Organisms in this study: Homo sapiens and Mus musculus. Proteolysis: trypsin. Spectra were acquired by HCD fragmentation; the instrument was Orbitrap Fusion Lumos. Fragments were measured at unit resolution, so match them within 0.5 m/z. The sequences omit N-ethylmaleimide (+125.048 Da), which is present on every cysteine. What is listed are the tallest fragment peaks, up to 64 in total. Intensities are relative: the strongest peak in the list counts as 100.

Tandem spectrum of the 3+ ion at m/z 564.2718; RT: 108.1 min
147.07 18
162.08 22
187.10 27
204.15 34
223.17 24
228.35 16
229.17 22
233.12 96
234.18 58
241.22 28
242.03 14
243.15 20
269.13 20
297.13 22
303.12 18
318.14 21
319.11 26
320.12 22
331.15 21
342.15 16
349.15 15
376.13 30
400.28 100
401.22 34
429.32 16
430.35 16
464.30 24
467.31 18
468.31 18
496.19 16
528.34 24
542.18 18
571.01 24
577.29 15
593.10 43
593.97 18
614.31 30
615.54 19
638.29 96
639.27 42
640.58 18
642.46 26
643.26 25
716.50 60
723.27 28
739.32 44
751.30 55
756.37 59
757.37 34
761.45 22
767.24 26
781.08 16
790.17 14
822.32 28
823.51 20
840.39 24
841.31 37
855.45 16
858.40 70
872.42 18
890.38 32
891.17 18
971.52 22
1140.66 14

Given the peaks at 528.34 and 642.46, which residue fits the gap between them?
For a gap of 114.12, the match is asparagine (N), with residue mass 114.04.

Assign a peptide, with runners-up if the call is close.
CFFDIAINNQPAGR
Conf.: very high, 99%

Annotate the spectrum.
400.28: y4; 638.29: b4; 756.37: y7; 751.30: b5; 639.27: b4 M+1; 401.22: y4 M+1; 757.37: y7 M+1; 376.13: b2; 822.32: b6; 642.46: y6; 528.34: y5; 303.12: y3

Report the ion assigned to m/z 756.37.
For m/z 756.37, the assignment is y7: the last 7 residues (NNQPAGR), charge 1+.

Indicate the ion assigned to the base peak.
The signal at m/z 400.28 corresponds to y4, namely the last 4 residues (PAGR), charge 1+.